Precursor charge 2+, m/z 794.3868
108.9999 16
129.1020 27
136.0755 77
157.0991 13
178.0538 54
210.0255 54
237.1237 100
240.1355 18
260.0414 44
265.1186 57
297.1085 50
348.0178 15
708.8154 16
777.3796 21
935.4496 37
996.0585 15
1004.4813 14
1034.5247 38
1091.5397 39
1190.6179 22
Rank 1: KYSQGNVSAVGVTYD, 0.90
Modifications: none
Elemental formula: C69H106N18O25
Theoretical neutral mass: 1586.7577 Da
Cleavages seen: 6 of 14
Fragment annotation:
136.0755 Imm-Y
297.1085 y2
777.3796 b7
935.4496 b9
1034.5247 b10
1091.5397 b11
1190.6179 b12

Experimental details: For digestion, trypsin was used. How were the spectra acquired? On Q Exactive, using HCD.